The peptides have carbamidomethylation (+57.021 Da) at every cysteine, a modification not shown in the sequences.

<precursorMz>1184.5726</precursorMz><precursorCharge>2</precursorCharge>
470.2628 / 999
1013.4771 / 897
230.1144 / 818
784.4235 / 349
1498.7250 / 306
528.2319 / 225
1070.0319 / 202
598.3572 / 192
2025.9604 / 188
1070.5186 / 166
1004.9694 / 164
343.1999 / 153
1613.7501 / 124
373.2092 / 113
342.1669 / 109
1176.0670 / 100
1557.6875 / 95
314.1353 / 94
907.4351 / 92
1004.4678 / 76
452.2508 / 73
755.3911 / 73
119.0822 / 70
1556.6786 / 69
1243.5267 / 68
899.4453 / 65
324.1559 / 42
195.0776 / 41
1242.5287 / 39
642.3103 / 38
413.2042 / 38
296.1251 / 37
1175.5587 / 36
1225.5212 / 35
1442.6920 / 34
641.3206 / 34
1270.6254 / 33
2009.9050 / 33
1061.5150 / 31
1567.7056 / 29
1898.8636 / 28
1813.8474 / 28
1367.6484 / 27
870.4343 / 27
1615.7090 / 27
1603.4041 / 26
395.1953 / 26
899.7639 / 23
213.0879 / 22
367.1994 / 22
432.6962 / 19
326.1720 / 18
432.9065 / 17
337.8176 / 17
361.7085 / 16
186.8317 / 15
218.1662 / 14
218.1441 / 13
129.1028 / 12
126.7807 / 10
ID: TQIPDTVN(deam)GGNSGNLDGEKPPEK - near certain, 99%
PTMs: deamidation on N8
Formula: C98H158N28O40
Theoretical neutral mass: 2367.1190 Da
Error: +4.9 ppm
Matched intensity: 85%
Backbone bonds with an ion: 11 of 22
Protein's organism: Homo sapiens
Measured neutral mass: 2367.131 Da
Order taken from the database: T1-Q2, P4-D5, T6-V7, G9-N11, S12-L15, G17-E18, P21-K23
Annotated peaks: {"y1-H2O": 129.1028, "b2-NH3": 213.0879, "b2": 230.1144, "internal PDT-H2O": 296.1251, "internal PDT": 314.1353, "internal PPE": 324.1559, "b3-NH3": 326.1720, "b3": 343.1999, "y3": 373.2092, "internal PDTV": 413.2042, "y4-H2O": 452.2508, "y4": 470.2628, "internal PDTVN(deam)": 528.2319, "y5": 598.3572, "b7": 755.3911, "y7": 784.4235, "b8": 870.4343, "y8": 899.4453, "y18++": 907.4351, "y20-H2O++": 1004.4678, "y20-NH3++": 1004.9694, "y20++": 1013.4771, "y21-NH3++": 1061.5150, "y21++": 1070.0319, "precursor-H2O++": 1175.5587, "precursor-NH3++": 1176.0670, "b13-NH3": 1225.5212, "y12": 1270.6254, "y13-NH3": 1367.6484, "y15": 1498.7250, "b16-NH3": 1567.7056, "y16": 1613.7501, "y18": 1813.8474, "b19": 1898.8636, "y20": 2025.9604}

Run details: The material is from Homo sapiens. The sample was digested using trypsin. Tandem mass spectra were obtained by HCD.